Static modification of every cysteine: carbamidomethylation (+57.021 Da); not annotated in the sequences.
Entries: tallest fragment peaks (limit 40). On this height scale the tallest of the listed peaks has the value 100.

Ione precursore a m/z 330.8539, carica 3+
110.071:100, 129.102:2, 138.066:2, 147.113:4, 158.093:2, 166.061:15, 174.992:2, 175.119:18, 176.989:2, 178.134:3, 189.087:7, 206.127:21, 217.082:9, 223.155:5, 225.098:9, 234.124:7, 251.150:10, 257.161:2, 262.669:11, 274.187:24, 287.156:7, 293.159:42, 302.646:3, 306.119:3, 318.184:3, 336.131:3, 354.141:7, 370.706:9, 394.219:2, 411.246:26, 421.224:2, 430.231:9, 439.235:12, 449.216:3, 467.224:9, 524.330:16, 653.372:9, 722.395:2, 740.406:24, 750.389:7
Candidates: {"IHSEIHVR": "99%"}
Modified residues: none; Molecular formula: C43H71N15O12; Cleavages seen: 7 of 7; Residues whose order the peaks leave open: none
Ions assigned:
| m/z | ion |
|---|---|
| 110.071 | immonium H |
| 158.093 | y1-NH3 |
| 175.119 | y1 |
| 189.087 | int(SE-CO) |
| 206.127 | y3++ |
| 217.082 | int(SE) |
| 223.155 | a2 |
| 225.098 | int(HS) |
| 251.150 | b2 |
| 257.161 | y2-NH3 |
| 262.669 | y4++ |
| 274.187 | y2 |
| 293.159 | y7+++ |
| 318.184 | y5-H2O++ |
| 336.131 | int(HSE-H2O) |
| 354.141 | int(HSE) |
| 370.706 | y6++ |
| 394.219 | y3-NH3 |
| 411.246 | y3 |
| 430.231 | y7-H2O++ |
| 439.235 | y7++ |
| 449.216 | b4-H2O |
| 467.224 | b4 |
| 524.330 | y4 |
| 653.372 | y5 |
| 722.395 | y6-H2O |
| 740.406 | y6 |

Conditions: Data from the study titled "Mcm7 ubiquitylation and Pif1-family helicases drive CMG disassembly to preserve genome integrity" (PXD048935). The sample was sourced from Saccharomyces cerevisiae. The sample: strain: W303 background; material: cell extract immunoprecipitate; time: mid S-phase; extract: IgG immunoprecipitation, gel lane cut into 40 slices. Enzyme used for proteolysis: trypsin. Note that the instrument was Orbitrap Exploris 480.